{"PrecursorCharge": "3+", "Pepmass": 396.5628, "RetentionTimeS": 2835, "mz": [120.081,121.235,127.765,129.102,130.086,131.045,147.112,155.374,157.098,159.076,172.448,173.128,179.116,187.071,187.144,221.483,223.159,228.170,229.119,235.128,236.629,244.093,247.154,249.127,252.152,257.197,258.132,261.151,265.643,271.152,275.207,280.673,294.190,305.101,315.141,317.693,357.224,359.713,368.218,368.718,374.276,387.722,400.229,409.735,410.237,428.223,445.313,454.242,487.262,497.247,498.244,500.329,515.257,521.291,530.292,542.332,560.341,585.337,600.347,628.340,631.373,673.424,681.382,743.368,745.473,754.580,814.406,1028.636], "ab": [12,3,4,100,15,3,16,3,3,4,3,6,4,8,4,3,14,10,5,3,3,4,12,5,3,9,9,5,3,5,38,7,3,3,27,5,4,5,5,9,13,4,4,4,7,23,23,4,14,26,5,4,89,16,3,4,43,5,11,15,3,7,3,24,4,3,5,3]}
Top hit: [Carbamyl]-DRLSLDAVKK
ID confidence: fairly high
Formula: C50H90N16O17
Matched intensity: 78%
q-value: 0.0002
Precursor neutral mass: 1186.667 Da
Order taken from the database: D1-R2
Assignments: 147.112 -> y1; 275.207 -> y2; 374.276 -> y3; 445.313 -> y4; 223.159 -> y4++; 560.341 -> y5; 280.673 -> y5++; 673.424 -> y6; 315.141 -> b2; 428.223 -> b3; 515.257 -> b4; 258.132 -> b4++; 628.340 -> b5; 743.368 -> b6; 814.406 -> b7; 521.291 -> b9++; 129.102 -> y1-H2O; 130.086 -> y1-NH3; 257.197 -> y2-H2O; 542.332 -> y5-H2O; 497.247 -> b4-H2O; 249.127 -> b4-H2O++; 131.045 -> a1; 400.229 -> a3; 487.262 -> a4; 600.347 -> a5; 159.076 -> DA-CO internal; 187.071 -> DA internal; 228.170 -> VK internal; 229.119 -> LD internal; 357.224 -> RLS internal

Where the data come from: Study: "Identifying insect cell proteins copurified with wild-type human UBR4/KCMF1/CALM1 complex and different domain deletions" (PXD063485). The sample was taken from Trichoplusia ni. Conditions of this sample: strain: High Five cells; material: purified recombinant human UBR4/KCMF1/CALM1 complex with copurified insect proteins; extract: HisTrap affinity and size-exclusion purification. Proteolysis: trypsin. Run on Orbitrap Exploris 480, fragmented with HCD.